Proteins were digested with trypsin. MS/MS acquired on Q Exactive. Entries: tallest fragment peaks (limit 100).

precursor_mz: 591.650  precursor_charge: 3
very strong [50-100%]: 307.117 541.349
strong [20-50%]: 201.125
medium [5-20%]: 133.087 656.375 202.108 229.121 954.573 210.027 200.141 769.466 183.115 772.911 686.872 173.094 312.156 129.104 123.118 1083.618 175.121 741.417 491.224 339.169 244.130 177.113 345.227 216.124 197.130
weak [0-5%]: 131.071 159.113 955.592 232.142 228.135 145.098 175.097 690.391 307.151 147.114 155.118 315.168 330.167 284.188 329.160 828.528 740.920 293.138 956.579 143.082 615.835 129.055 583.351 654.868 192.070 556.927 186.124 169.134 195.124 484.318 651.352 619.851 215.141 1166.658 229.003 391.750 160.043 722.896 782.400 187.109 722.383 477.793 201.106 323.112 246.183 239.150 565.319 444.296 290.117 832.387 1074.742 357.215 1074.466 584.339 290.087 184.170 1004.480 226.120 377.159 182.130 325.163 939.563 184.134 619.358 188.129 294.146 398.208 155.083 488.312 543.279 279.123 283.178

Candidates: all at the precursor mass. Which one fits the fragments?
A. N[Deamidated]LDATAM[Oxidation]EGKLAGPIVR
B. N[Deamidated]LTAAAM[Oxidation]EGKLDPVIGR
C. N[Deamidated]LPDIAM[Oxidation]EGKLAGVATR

Final answer: B, N[Deamidated]LTAAAM[Oxidation]EGKLDPVIGR. Totals of matched b and y ions: 5 for A, 19 for B and 3 for C.

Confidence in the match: secure
Peaks accounted for: y1 at 175.121, a2 at 201.125, int TAA-H2O at 226.120, b2 at 229.121, y2 at 232.142, int TAA at 244.130, int AAM[Oxidation] at 290.117, b3-H2O at 312.156, int EGK at 315.168, b3 at 330.167, y3 at 345.227, int KLD at 357.215, y4 at 444.296, y9++ at 477.793, y5 at 541.349, b6 at 543.279, y11++ at 615.835, y12++ at 651.352, y13-CH4SO++ at 654.868, y6 at 656.375, y13++ at 686.872, y14-CH4SO++ at 690.391, y14++ at 722.383, y7 at 769.466, y15++ at 772.911, y9 at 954.573, b10 at 1004.480, y10 at 1083.618, y11-CH4SO at 1166.658